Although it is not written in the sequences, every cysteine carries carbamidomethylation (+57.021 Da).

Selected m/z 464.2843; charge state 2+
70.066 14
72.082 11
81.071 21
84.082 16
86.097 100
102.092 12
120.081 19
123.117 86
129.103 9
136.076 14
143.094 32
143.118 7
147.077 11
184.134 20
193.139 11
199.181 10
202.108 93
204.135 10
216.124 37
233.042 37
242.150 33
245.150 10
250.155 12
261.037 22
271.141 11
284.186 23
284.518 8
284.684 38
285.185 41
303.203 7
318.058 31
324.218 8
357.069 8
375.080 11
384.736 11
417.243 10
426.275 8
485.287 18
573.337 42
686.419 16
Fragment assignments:
m/z 204.135: y2 +GK
m/z 303.203: y3 +V
m/z 417.243: y4 +N
m/z 573.337: y6 +GV
m/z 686.419: y7 +L
m/z 242.150: b3 +AGL
m/z 129.103: y1-H2O
m/z 271.141: int GVN
m/z 72.082: Imm-V
m/z 84.082: Imm-K-NH3
m/z 86.097: Imm-L/I
Possible peptides:
* AGLLGVNVGK | 99%
Modified residues: none
Molecular formula: C41H74N12O12
Monoisotopic mass: 926.5549 Da
Error: -0.9 ppm
Explained intensity: 28%
Bonds covered: 5 of 9
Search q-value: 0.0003
Species: Ectocarpus siliculosus
Neutral mass: 926.554 Da
Order not fixed by the main ion series: A1-L3, G5-V6, G9-K10

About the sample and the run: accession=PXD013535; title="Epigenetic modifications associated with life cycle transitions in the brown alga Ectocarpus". Material from Ectocarpus siliculosus was analysed. The sample: strain: Ec32; material: histones from isolated nuclei; extract: acid-extracted histones, SDS-PAGE gel band, protease digest. Proteins were cut into peptides with trypsin. Acquisition: HCD on Q Exactive HF-X.